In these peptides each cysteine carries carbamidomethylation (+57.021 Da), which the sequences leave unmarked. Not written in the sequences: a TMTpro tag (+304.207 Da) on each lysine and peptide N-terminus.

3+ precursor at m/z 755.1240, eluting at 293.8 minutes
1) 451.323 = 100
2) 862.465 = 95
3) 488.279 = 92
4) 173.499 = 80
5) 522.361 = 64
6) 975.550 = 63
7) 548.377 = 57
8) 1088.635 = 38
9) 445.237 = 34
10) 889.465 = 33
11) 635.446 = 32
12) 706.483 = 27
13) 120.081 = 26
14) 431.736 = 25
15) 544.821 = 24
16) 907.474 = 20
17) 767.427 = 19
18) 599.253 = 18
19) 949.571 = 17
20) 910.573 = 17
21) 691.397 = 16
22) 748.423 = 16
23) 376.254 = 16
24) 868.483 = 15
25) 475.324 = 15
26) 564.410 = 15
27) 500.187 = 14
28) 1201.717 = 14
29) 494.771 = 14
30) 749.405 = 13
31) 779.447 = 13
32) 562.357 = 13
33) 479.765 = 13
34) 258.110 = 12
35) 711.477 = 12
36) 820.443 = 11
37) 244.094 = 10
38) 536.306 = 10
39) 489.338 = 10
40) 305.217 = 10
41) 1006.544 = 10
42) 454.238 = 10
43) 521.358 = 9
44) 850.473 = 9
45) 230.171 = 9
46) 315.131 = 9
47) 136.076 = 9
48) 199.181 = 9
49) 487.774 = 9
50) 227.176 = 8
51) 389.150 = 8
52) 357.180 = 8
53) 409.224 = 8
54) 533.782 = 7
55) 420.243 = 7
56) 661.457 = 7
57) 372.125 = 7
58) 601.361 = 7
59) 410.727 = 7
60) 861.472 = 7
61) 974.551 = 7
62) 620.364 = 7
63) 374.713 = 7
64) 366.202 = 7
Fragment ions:
intact tag: 305.22
internal-NEA: 315.13
internal-LNE: 357.18
b1: 376.25
y1: 451.32
b2: 475.32
y2: 522.36
b3: 562.36
y3: 635.45
b4: 691.40
y4: 706.48
b5: 748.42
b6: 862.47
y6: 949.57
b7: 975.55
b8: 1088.64
b9: 1201.72
Ranked matches:
1) AVSEGNLLLLNEALAK: 99%
Formula: C89[13C]14H177N21[15N]4O30 | Calculated mass: 2262.3444 Da | Mass error: +2.5 ppm | Share of listed intensity explained: 41% | Bonds covered: 14 of 15 | Source protein: PCI domain-containing protein 2 (Pcid2, Q8BFV2) | Species: Mus musculus | Residues the ladder does not order: N11-E12

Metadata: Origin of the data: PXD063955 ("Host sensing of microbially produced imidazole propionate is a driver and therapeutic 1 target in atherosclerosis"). The specimen is from Mus musculus. enzyme=trypsin. Instrument: Orbitrap Fusion, HCD.